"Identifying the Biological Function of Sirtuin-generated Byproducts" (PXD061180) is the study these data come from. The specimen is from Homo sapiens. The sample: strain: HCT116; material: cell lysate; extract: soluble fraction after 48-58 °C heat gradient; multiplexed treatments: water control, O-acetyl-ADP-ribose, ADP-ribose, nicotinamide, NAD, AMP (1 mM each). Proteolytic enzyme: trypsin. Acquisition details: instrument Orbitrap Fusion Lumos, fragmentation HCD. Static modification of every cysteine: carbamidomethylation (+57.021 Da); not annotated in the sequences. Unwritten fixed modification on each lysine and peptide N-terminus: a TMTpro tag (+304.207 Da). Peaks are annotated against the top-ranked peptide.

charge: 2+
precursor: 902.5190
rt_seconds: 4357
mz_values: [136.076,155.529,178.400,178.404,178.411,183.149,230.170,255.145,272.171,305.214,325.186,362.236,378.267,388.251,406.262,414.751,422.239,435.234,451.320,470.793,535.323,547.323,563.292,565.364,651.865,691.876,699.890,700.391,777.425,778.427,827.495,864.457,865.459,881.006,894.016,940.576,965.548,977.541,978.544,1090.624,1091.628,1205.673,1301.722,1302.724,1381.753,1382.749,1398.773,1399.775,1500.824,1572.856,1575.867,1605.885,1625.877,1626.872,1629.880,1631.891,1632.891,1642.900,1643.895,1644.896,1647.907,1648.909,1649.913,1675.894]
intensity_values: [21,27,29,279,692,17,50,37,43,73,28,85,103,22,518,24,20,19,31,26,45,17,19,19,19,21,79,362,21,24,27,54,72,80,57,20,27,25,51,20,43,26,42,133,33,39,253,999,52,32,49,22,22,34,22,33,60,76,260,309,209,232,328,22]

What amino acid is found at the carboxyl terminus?
Arginine, symbol R.

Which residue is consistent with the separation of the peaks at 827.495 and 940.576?
That is a gap of 113.081, so it matches leucine or isoleucine (L/I) (residue mass 113.084).

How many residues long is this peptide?
The peptide is 13 residues long.

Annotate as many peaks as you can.
imm Y = 136.076, y2-NH3 = 255.145, y2 = 272.171, intact tag = 305.214, int(PNL) = 325.186, a1 = 378.267, b1 = 406.262, int(PPNL) = 422.239, y3 = 435.234, int(PPNLL) = 535.323, y4 = 563.292, y12 2+ = 699.890, y6 = 777.425, b5 = 827.495, y7 = 864.457, b6 = 940.576, y8 = 977.541, y9 = 1090.624, y11 = 1301.722, y12-NH3 = 1381.753, y12-NH3 M+1 = 1382.749, y12 = 1398.773

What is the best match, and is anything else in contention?
TPPNLLSTLQYPR
Probability correct: 0.99

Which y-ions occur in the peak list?
y2, y3, y4, y6, y7, y8, y9, y11 and y12.

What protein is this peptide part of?
Disabled homolog 2-interacting protein (DAB2IP, Q5VWQ8), residues 935 to 947.

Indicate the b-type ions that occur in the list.
b1, b5 and b6.

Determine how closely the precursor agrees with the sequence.
Referenced to the computed m/z of 902.5180, the error is +1.1 ppm.